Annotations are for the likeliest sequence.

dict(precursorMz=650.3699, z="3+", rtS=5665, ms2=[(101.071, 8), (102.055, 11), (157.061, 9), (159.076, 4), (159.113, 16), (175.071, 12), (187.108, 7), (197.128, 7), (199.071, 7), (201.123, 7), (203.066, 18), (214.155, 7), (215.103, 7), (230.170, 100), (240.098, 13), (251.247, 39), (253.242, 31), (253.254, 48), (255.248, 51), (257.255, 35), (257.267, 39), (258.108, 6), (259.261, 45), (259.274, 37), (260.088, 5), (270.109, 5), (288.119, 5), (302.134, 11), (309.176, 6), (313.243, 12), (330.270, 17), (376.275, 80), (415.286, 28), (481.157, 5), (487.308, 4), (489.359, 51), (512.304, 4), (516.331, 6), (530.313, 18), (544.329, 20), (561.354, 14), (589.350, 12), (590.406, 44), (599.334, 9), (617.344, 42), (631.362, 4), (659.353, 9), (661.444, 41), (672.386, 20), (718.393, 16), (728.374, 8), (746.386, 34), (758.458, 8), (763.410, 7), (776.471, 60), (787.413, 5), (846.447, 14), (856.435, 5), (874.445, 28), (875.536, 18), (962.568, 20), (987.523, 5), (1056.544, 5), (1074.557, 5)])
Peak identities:
  101.071 imm. Q
  102.055 imm. E
  159.113 int SV-CO
  175.071 a2
  187.108 int SV
  201.123 int LS
  203.066 b2
  215.103 int VD
  230.170 intact tag
  240.098 int EQ-H2O
  258.108 int EQ
  260.088 b3
  270.109 int DAT-H2O
  288.119 int DAT
  302.134 int SVD
  309.176 b4++
  376.275 y1
  415.286 int GK[+229.1629]
  487.308 int K[+229.1629]E
  489.359 y2
  530.313 int DGK[+229.1629]
  544.329 int GK[+229.1629]E
  589.350 a4
  590.406 y3
  599.334 b4-H2O
  617.344 b4
  659.353 int DGK[+229.1629]E
  661.444 y4
  672.386 int GK[+229.1629]EQ
  718.393 a5
  728.374 b5-H2O
  746.386 b5
  758.458 y5-H2O
  776.471 y5
  787.413 b13++
  846.447 a6
  856.435 b6-H2O
  874.445 b6
  875.536 y6
  962.568 y7
  987.523 b7
  1056.544 b8-H2O
  1074.557 b8
Potential peptides:
1. SDGK[+229.1629]EQLSVDATLK[+229.1629] (0.99)
Modifications: a TMT 6/10/11-plex tag on K4 and a TMT 6/10/11-plex tag on K14
Molecular formula: C78[13C]8H147N19[15N]2O29
Monoisotopic mass: 1948.0883 Da
Explained intensity: 66%
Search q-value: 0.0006
Measured neutral mass: 1948.088 Da
Order not fixed by the main ion series: S1-D2

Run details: Species of origin: Mytilus galloprovincialis. The protease here was trypsin. Run on LTQ Orbitrap Elite.